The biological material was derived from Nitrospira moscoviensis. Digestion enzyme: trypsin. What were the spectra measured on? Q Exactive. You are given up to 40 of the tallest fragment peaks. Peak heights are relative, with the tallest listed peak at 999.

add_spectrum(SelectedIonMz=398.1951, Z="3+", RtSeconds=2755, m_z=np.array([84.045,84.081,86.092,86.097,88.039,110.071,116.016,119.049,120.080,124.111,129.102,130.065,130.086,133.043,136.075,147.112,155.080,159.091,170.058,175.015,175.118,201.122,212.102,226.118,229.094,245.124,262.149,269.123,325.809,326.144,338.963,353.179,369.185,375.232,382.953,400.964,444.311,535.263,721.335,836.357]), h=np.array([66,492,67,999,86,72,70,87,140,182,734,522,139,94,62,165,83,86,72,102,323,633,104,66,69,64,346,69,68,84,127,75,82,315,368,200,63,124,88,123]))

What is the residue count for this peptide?
Number of residues: 9.

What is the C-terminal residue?
R, that is, arginine.

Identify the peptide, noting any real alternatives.
* DIKDWC[Carbamidomethyl]ISR, probability 0.99

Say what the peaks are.
84.081  imm K-NH3
86.097  imm L/I
88.039  a(1)+
133.043  imm C(cam)
159.091  imm W
175.118  y(1)+
201.122  a(2)+
245.124  y(2)-NH3+
262.149  y(2)+
375.232  y(3)+
535.263  y(4)+
721.335  y(5)+
836.357  y(6)+

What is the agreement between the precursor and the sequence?
Expected m/z 398.1975; deviation -6.0 ppm.